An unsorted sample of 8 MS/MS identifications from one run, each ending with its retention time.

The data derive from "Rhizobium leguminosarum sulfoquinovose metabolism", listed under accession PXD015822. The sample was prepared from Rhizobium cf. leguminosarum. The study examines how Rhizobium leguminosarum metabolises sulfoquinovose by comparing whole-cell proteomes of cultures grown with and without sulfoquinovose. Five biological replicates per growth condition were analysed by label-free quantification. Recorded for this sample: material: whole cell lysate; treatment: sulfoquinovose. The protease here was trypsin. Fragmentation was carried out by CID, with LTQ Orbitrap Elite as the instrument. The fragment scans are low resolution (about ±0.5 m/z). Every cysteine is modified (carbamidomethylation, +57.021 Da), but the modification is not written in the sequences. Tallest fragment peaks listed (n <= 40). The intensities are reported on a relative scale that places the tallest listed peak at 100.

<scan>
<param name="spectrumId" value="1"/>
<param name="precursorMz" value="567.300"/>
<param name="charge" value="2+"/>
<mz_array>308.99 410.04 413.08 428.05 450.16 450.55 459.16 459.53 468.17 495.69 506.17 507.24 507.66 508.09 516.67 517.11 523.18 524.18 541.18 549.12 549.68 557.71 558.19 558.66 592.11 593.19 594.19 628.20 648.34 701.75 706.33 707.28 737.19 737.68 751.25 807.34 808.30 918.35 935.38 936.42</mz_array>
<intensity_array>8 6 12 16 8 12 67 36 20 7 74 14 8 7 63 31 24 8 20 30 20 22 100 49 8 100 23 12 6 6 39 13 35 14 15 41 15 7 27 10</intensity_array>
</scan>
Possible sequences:
* TPQTLSPAYR [99%]
Peak assignments: 308.99 -> b3-H2O; 410.04 -> b4-H2O; 428.05 -> b4; 468.17 -> y8^2; 506.17 -> y4; 507.24 -> y4 M+1; 507.66 -> y9-H2O^2; 516.67 -> y9^2; 523.18 -> b5-H2O; 541.18 -> b5; 558.19 -> precursor-H2O^2; 593.19 -> y5; 594.19 -> y5 M+1; 628.20 -> b6; 706.33 -> y6; 807.34 -> y7; 808.30 -> y7 M+1; 918.35 -> y8-NH3; 935.38 -> y8; 936.42 -> y8 M+1
tR = 28.2 min

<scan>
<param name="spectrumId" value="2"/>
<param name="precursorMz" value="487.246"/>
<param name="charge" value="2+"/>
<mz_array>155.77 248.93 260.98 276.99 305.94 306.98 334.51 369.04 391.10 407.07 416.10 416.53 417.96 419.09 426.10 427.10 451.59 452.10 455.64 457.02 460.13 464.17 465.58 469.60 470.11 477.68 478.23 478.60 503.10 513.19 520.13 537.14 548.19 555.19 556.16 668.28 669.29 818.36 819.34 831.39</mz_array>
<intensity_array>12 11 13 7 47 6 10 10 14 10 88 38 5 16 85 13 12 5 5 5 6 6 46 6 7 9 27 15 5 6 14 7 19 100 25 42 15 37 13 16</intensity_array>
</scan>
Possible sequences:
* AAYLEGGRH [99%]
Peak assignments: 305.94 -> b3; 334.51 -> y6^2; 369.04 -> y3; 391.10 -> a4; 407.07 -> y7-H2O^2; 416.10 -> y7^2; 419.09 -> b4; 426.10 -> y4; 427.10 -> y4 M+1; 451.59 -> y8^2; 478.23 -> precursor-H2O^2; 537.14 -> y5-H2O; 548.19 -> b5; 555.19 -> y5; 556.16 -> y5 M+1; 668.28 -> y6; 669.29 -> y6 M+1; 818.36 -> b8; 819.34 -> b8 M+1; 831.39 -> y7
tR = 18.6 min

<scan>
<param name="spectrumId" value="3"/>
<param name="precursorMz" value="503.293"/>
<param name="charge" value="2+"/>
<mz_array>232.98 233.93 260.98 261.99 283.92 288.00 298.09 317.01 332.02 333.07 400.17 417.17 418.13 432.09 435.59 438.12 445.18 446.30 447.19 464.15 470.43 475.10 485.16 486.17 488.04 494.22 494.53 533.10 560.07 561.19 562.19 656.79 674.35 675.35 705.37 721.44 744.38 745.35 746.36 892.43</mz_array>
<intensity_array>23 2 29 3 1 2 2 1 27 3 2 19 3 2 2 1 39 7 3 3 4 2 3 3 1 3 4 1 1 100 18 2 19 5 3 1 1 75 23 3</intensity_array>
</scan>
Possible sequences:
* LFALPGM[+15.9949]IK [99%]
Peak assignments: 232.98 -> a2 or y4^2; 260.98 -> b2; 332.02 -> b3; 417.17 -> a4; 445.18 -> b4; 446.30 -> b4 M+1; 464.15 -> y4; 494.22 -> precursor-H2O^2; 561.19 -> y5; 562.19 -> y5 M+1; 674.35 -> y6; 675.35 -> y6 M+1; 745.35 -> y7; 892.43 -> y8
tR = 78.7 min

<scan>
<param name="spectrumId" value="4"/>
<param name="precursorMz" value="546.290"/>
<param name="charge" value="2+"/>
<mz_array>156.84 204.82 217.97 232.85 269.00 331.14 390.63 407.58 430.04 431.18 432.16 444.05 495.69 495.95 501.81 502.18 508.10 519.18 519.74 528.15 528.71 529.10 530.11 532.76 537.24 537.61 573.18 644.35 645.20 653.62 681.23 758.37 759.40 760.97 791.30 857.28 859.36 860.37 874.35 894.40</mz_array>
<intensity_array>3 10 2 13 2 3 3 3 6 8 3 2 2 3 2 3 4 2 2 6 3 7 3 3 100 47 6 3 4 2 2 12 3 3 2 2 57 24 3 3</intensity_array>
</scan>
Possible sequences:
* TMTNAELIAK [99%]
Peak assignments: 204.82 -> a2; 217.97 -> y2; 232.85 -> b2; 331.14 -> y3; 430.04 -> b4-H2O; 431.18 -> b4-NH3; 432.16 -> b4-NH3 M+1; 495.69 -> y9^2; 502.18 -> b5-NH3; 519.18 -> b5; 537.24 -> precursor-H2O^2; 573.18 -> y5; 644.35 -> y6; 758.37 -> y7; 759.40 -> y7 M+1; 857.28 -> b8-NH3; 859.36 -> y8; 860.37 -> y8 M+1; 874.35 -> b8
tR = 32.6 min

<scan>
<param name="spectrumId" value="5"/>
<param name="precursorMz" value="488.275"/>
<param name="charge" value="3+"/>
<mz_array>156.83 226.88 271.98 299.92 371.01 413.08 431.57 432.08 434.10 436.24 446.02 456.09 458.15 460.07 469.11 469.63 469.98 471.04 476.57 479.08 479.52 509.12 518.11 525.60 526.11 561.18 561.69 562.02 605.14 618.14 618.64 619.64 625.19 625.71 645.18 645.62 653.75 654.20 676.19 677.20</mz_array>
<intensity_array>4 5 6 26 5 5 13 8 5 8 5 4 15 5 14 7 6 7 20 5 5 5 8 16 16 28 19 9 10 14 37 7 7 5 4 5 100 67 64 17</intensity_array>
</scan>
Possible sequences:
* GVGQALALHAVEAAR [99%]
Peak assignments: 413.08 -> b5; 469.11 -> y9^2; 526.11 -> y10^2 or b6; 561.18 -> y11^2; 653.75 -> y13^2
tR = 52.1 min

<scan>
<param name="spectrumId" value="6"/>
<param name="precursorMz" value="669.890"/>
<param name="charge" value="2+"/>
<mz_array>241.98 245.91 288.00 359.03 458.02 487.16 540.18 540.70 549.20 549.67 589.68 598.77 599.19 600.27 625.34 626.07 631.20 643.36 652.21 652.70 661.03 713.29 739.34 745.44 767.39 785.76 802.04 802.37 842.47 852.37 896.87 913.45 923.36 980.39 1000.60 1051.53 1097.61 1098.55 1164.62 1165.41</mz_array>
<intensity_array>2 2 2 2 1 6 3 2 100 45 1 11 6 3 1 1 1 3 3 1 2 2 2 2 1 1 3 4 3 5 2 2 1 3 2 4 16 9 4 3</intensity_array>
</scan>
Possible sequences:
* AAVPSAELLQAIR [99%]
Peak assignments: 288.00 -> y2; 359.03 -> y3; 487.16 -> y4; 540.18 -> y10-H2O^2; 549.20 -> y10^2; 598.77 -> y11^2; 600.27 -> y5; 739.34 -> b8; 842.47 -> y7; 852.37 -> b9; 980.39 -> b10; 1051.53 -> b11; 1097.61 -> y10; 1098.55 -> y10 M+1; 1164.62 -> b12
tR = 74.8 min

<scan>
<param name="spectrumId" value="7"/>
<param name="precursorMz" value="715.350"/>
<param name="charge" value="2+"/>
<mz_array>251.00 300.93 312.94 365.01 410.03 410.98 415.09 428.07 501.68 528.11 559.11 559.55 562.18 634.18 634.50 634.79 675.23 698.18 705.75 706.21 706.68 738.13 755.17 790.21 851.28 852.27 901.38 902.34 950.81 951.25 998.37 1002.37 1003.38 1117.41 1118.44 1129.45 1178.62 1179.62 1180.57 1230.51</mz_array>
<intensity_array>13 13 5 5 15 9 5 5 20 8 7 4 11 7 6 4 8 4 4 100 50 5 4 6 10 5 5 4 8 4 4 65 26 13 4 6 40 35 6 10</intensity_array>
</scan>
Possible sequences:
* QALDPDDIFNPGK [99%]
Peak assignments: 300.93 -> y3; 312.94 -> b3; 410.03 -> b4-H2O; 415.09 -> y4; 428.07 -> b4; 501.68 -> y9^2; 559.11 -> y10^2; 562.18 -> y5; 675.23 -> y6; 706.21 -> precursor-H2O^2; 738.13 -> b7-NH3; 755.17 -> b7; 790.21 -> y7; 851.28 -> b8-NH3; 852.27 -> b8-NH3 M+1; 998.37 -> b9-NH3; 1002.37 -> y9; 1003.38 -> y9 M+1; 1117.41 -> y10; 1118.44 -> y10 M+1; 1129.45 -> b10; 1230.51 -> y11
tR = 71.8 min

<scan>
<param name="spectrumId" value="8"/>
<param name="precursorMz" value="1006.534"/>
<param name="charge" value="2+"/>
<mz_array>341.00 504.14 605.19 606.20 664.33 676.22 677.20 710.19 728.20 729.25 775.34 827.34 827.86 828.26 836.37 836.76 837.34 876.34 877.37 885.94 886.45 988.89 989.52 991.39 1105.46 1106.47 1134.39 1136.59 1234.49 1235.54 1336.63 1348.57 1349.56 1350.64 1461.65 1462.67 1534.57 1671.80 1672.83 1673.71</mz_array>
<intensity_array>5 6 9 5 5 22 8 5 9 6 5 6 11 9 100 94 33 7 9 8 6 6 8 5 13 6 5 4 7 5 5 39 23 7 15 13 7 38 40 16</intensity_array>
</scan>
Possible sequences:
* IGAVPIINENDTVATSEIR [99%]
Peak assignments: 341.00 -> b4; 504.14 -> y4; 605.19 -> y5; 664.33 -> b7; 676.22 -> y6; 677.20 -> y6 M+1; 775.34 -> y7; 827.34 -> y15-H2O^2; 836.37 -> y15^2; 876.34 -> y8; 877.37 -> y16-H2O^2 or y16-NH3^2; 885.94 -> y16^2; 991.39 -> y9; 1105.46 -> y10; 1106.47 -> y10 M+1; 1136.59 -> b11; 1234.49 -> y11; 1235.54 -> y11 M+1; 1336.63 -> b13; 1348.57 -> y12; 1349.56 -> y12 M+1; 1461.65 -> y13; 1462.67 -> y13 M+1; 1671.80 -> y15; 1672.83 -> y15 M+1
tR = 73.2 min